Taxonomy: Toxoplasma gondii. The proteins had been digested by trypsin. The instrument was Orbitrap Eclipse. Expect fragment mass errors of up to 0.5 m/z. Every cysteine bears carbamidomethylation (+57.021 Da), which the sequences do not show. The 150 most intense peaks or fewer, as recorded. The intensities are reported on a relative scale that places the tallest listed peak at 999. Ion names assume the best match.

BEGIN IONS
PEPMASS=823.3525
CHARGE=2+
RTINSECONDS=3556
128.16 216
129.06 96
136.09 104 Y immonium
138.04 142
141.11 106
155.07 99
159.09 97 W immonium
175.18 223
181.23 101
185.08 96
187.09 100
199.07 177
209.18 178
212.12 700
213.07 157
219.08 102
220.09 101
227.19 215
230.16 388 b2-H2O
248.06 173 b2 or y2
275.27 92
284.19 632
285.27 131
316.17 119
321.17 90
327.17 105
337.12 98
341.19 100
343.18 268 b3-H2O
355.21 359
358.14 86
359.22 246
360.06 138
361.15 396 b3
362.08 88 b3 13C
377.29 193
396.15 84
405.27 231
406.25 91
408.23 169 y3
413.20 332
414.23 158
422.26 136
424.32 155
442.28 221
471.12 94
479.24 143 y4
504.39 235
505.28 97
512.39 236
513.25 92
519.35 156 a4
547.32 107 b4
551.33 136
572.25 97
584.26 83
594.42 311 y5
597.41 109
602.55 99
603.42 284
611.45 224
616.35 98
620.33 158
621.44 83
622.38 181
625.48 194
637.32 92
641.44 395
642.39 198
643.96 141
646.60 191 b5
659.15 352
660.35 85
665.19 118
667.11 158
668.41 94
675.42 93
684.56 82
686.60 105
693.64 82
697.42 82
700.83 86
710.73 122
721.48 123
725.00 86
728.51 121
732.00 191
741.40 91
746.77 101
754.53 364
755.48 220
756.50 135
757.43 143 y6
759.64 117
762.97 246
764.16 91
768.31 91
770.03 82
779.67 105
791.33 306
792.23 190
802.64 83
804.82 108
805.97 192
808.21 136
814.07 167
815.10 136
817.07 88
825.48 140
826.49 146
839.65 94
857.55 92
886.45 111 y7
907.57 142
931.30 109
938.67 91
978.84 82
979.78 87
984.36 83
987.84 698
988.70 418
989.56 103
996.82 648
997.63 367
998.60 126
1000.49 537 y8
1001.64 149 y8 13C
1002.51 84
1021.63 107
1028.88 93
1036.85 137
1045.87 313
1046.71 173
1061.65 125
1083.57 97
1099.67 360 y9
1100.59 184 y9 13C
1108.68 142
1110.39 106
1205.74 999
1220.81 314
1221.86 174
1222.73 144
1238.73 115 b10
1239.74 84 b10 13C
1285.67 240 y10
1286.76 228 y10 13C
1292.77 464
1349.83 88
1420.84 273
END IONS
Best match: CSLWVNEYDACTK (99%)
Calculated monoisotopic mass: 1644.6912 Da
Error: -0.5 ppm
Share of listed intensity explained: 18%
Cleavages seen: 8 of 12
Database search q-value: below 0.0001
Observed mass: 1644.690 Da
Order not shown by the fragments: C1-L3, C11-K13